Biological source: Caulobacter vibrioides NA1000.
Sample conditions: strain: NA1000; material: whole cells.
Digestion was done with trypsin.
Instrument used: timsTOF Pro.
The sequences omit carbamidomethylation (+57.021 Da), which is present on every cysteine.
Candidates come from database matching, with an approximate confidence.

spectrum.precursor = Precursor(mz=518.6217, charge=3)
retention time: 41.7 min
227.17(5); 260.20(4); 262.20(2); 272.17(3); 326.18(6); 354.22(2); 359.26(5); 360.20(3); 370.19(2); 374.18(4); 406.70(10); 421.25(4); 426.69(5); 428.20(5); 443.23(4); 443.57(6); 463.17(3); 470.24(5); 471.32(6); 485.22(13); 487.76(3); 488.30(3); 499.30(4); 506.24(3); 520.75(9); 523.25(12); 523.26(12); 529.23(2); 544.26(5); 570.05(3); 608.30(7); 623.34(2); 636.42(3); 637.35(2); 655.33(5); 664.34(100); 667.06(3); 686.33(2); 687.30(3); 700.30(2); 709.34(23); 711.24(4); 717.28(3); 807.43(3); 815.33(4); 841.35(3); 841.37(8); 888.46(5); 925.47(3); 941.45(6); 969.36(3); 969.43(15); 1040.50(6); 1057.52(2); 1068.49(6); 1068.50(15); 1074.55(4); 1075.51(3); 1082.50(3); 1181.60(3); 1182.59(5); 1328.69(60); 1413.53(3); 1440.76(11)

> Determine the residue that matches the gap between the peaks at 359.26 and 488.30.
That is a gap of 129.04, so it matches glutamate (E) (residue mass 129.04).

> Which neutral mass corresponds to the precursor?
1552.843 Da, which is the difference m/z − 1.00728 multiplied by 3.

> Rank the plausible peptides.
LLPRPGDWMEVLK (confident)

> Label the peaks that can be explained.
664.34 [y11++], 709.34 [PRPGDW internal], 523.26 [PRPGD internal], 1440.76 [y12], 443.57 [y11+++ 13C], 359.26 [y3], 655.33 [y11-H2O++], 443.23 [y11+++], 260.20 [y2], 488.30 [y4], 1057.52 [y9-NH3]